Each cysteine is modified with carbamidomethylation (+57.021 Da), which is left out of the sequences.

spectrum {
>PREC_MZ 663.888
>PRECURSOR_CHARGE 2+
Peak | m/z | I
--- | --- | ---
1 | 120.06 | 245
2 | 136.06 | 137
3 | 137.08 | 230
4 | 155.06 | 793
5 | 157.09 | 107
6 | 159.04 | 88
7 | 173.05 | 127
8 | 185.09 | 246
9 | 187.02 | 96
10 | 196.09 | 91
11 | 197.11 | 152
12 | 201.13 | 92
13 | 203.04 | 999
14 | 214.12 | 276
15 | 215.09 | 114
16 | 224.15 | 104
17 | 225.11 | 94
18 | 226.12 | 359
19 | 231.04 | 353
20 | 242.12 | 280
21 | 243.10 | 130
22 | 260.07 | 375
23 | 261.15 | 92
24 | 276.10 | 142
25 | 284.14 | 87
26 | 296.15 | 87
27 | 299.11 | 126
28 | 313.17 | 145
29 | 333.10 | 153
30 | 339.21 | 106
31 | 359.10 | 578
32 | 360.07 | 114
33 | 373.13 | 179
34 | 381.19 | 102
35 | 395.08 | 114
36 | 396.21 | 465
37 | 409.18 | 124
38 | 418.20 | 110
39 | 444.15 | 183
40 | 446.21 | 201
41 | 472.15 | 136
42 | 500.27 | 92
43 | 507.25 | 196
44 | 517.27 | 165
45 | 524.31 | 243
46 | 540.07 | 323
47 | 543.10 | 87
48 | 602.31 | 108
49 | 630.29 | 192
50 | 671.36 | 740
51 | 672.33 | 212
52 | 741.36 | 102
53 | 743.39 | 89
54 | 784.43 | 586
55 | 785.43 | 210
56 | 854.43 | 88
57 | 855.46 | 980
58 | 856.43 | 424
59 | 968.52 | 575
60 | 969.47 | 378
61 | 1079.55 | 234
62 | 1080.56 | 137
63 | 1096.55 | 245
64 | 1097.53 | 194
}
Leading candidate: VMQLALFQGIAK[Label:13C(6)15N(2)]
Estimated probability: 99%
Chemical formula: C55[13C]6H103N13[15N]2O15S
Protein match: Peptidylprolyl isomerase domain and WD repeat-containing protein 1 (PPWD1, Q96BP3)
Taxon: Homo sapiens
Annotation:
| m/z | ion |
|---|---|
| 120.06 | F immonium |
| 137.08 | y1-18 |
| 155.06 | y1 |
| 203.04 | a2 |
| 226.12 | y2 |
| 231.04 | b2 |
| 339.21 | y3 |
| 359.10 | b3 |
| 360.07 | b3 isotope |
| 396.21 | y4 |
| 444.15 | a4 |
| 472.15 | b4 |
| 507.25 | y5-17 |
| 524.31 | y5 |
| 543.10 | b5 |
| 671.36 | y6 |
| 672.33 | y6 isotope |
| 784.43 | y7 |
| 855.46 | y8 |
| 856.43 | y8 isotope |
| 968.52 | y9 |
| 969.47 | y9 isotope |
| 1079.55 | y10-17 |
| 1080.56 | y10-17 isotope |
| 1096.55 | y10 |
| 1097.53 | y10 isotope |

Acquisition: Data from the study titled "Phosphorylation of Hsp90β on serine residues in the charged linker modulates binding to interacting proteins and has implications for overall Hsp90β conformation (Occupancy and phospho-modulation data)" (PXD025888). The biological source of the sample is Homo sapiens. Data were collected on Orbitrap Fusion. Low-resolution MS/MS; allow 0.5 m/z on fragment masses.